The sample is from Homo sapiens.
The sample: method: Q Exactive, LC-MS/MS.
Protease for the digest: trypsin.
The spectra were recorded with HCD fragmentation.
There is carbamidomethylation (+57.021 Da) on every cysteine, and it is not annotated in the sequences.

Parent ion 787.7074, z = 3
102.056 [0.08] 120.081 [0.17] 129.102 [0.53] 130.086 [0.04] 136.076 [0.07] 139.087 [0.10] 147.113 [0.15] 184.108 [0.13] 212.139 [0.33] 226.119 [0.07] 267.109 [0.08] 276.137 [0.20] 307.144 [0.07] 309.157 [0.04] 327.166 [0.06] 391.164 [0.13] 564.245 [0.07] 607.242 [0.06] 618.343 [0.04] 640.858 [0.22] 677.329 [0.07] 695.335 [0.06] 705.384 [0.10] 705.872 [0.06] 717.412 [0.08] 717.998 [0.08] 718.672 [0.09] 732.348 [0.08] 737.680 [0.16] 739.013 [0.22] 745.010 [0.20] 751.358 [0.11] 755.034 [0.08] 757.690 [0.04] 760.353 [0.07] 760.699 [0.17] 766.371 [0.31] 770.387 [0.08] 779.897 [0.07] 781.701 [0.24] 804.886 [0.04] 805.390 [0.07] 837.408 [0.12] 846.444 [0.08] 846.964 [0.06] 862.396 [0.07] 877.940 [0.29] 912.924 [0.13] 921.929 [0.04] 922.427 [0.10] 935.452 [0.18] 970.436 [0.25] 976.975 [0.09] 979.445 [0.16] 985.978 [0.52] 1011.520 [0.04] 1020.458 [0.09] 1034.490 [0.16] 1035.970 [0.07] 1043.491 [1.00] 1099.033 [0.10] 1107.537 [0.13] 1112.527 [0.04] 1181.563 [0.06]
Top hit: M(+15.99)KDTDSEEEIREAFRVFDK
Probability correct: 99%
Chemical formula: C100H157N27O37S
Precursor error: +2.1 ppm
Marked peaks: 147.113 [y1], 1011.520 [y8], 640.858 [y10++], 705.384 [y11++], 877.940 [y14++], 935.452 [y15++], 985.978 [y16++], 1043.491 [y17++], 1107.537 [y18++], 276.137 [b2], 391.164 [b3], 607.242 [b5], 129.102 [y1-H2O], 130.086 [y1-NH3], 976.975 [y16-H2O++], 1034.490 [y17-H2O++], 1099.033 [y18-NH3++], 212.139 [b2-CH4SO], 327.166 [b3-CH4SO], 766.371 [p-CH4SO+++], 781.701 [p-H2O+++], 102.056 [Imm-E], 120.081 [Imm-F]